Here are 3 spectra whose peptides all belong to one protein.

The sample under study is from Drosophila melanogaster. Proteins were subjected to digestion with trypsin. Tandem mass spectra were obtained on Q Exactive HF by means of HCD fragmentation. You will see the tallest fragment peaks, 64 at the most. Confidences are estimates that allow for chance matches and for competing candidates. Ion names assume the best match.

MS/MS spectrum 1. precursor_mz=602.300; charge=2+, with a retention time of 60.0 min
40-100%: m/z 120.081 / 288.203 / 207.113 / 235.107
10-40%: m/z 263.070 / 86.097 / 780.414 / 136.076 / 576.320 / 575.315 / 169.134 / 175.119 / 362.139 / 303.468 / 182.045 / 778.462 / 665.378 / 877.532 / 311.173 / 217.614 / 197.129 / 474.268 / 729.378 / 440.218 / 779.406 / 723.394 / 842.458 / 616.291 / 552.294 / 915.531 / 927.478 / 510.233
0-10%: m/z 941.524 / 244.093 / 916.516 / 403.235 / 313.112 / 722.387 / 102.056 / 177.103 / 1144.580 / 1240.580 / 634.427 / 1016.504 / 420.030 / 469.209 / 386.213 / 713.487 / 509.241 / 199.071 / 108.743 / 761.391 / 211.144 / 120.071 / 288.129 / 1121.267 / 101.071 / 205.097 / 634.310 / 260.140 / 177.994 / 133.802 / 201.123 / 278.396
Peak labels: 120.08 -> Imm-F | 263.07 -> b2+ | 86.10 -> Imm-L/I | 175.12 -> y1+ | 362.14 -> b3+ | 778.46 -> y6-CH4SO+ | 665.38 -> y5-CH4SO+ | 877.53 -> y7-CH4SO+ | 729.38 -> y5+ | 842.46 -> y6+ | 616.29 -> y4+ | 552.29 -> y4-CH4SO+ | 941.52 -> y7+ | 199.07 -> b2-CH4SO+
Top candidate: DM(ox)VLLFFM(ox)R - 0.99

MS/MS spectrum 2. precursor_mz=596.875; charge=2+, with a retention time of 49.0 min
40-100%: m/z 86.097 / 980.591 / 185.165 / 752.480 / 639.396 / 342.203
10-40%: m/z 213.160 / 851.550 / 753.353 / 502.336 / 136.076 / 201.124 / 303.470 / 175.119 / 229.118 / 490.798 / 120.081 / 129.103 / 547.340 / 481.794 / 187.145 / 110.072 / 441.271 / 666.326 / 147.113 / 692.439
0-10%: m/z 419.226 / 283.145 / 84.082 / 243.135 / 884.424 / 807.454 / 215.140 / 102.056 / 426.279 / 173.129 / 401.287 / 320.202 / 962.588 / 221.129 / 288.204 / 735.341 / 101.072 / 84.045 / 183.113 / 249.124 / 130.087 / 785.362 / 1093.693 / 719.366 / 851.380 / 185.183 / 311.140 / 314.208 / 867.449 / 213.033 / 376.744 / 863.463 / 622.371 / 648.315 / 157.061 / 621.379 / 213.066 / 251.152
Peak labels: 86.10 -> Imm-L/I | 980.59 -> y8+ | 185.17 -> a2+ | 752.48 -> y6+ | 639.40 -> y5+ | 342.20 -> b3+ | 213.16 -> b2+ | 851.55 -> y7+ | 502.34 -> y4+ | 201.12 -> int EV-CO | 175.12 -> y1+ | 229.12 -> int EV | 490.80 -> y8++ | 547.34 -> y9++ | 481.79 -> y8-H2O++ | 187.15 -> int TL-CO | 110.07 -> Imm-H | 441.27 -> b4+ | 243.14 -> int IE | 215.14 -> int TL | 102.06 -> Imm-E | 426.28 -> y7++ | 401.29 -> y3+ | 320.20 -> y5++ | 962.59 -> y8-H2O+ | 288.20 -> y2+ | 84.05 -> Imm-E-H2O | 314.21 -> a3+ | 376.74 -> y6++ | 622.37 -> y5-NH3+ | 621.38 -> y5-H2O+ | 251.15 -> int LH
Top candidate: VIEVLHTLIR - 0.99

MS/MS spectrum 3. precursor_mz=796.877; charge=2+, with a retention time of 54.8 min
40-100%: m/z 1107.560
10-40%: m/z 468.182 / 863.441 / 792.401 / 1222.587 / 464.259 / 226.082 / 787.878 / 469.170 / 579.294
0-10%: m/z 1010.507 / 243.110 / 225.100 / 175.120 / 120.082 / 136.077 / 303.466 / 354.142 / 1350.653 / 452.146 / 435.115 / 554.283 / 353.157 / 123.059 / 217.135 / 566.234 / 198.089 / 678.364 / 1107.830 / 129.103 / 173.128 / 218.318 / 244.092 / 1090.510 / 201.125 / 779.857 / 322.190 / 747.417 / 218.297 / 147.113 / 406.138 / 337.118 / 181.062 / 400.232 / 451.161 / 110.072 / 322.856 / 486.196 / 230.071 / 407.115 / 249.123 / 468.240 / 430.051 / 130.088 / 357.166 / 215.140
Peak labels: 1107.56 -> y10+ | 468.18 -> b4-H2O+ | 863.44 -> y8+ | 792.40 -> y7+ | 1222.59 -> y11+ | 464.26 -> y4+ | 226.08 -> b2-NH3+ | 787.88 -> parent-H2O++ | 469.17 -> b4-NH3+ | 579.29 -> y5+ | 1010.51 -> y9+ | 243.11 -> b2+ | 225.10 -> b2-H2O+ | 175.12 -> y1+ | 120.08 -> Imm-F | 354.14 -> b3-NH3+ | 1350.65 -> y12+ | 554.28 -> y10++ | 353.16 -> b3-H2O+ | 678.36 -> y6+ | 244.09 -> int QD | 322.19 -> y2+ | 486.20 -> b4+
Top candidate: QNQDPFANVDAAFR - 0.99

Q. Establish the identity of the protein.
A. Golgi-specific brefeldin A-resistance guanine nucleotide exchange factor 1 (garz, A1Z8W8).